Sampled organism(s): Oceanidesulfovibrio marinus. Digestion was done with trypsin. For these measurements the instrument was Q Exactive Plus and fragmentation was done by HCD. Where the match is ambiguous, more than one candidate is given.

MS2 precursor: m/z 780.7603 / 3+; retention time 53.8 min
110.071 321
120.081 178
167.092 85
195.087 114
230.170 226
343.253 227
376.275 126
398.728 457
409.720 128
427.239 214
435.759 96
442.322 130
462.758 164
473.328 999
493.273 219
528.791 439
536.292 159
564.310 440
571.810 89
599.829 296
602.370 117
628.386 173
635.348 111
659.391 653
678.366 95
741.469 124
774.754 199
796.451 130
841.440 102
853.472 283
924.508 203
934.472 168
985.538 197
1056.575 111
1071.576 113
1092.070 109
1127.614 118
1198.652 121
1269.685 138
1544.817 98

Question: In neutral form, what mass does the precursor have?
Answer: 2339.259 Da, found by subtracting 1.00728 from the m/z and multiplying the difference by 3.

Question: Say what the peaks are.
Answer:
m/z 110.071: immonium H
m/z 120.081: immonium F
m/z 167.092: internal GH-CO
m/z 195.087: internal GH
m/z 230.170: whole tag
m/z 343.253: b1
m/z 376.275: y1
m/z 398.728: y5++
m/z 427.239: y6++
m/z 442.322: b2
m/z 462.758: y7++
m/z 473.328: y2
m/z 536.292: y8++
m/z 571.810: y9++
m/z 602.370: y3
m/z 628.386: b4
m/z 659.391: y4
m/z 678.366: y12++
m/z 741.469: b5
m/z 774.754: precursor-H2O+++
m/z 796.451: y5
m/z 841.440: b15++
m/z 853.472: y6
m/z 924.508: y7
m/z 934.472: b17++
m/z 985.538: b7
m/z 1056.575: b8
m/z 1071.576: y8
m/z 1127.614: b9
m/z 1198.652: b10
m/z 1269.685: b11
m/z 1544.817: b14

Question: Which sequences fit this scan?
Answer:
1) [TMT6plex]-LVGELEDAAAAFAGHGEPK[TMT6plex] (confidence 99%)

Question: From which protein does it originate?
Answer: Hemerythrin-like domain-containing protein (E8L03_18430, A0ABX6NJE7), residues 107 to 125; it is shared, with other genes numbering 1.

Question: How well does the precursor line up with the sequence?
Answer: Since the calculated m/z is 780.7582, the error works out to +2.7 ppm.

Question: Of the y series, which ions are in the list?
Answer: y1, y2, y3, y4, y5, y6, y7, y8, y9 and y12.